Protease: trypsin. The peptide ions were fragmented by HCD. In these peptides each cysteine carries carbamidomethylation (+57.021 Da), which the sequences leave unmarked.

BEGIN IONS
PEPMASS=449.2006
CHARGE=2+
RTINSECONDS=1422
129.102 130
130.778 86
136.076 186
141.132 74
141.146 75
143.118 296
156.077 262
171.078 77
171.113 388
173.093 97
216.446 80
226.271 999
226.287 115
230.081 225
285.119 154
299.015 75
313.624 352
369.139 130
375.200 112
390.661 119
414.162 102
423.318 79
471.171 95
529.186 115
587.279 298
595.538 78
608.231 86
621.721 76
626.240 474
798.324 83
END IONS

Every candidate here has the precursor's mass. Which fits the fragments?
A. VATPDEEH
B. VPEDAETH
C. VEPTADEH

Final answer: A, VATPDEEH. The b and y ion matches total 8 for A, 2 for B and 3 for C.

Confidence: very high
Fragment matches: y1 +H (156.08) | y2 +E (285.12) | y3 +E (414.16) | y4 +D (529.19) | y5 +P (626.24) | y5^2 (313.62) | y7 +AT (798.32) | b2 +VA (171.11) | y5-H2O (608.23) | y7-H2O^2 (390.66) | a2 (143.12) | AT internal (173.09) | PDEE internal (471.17)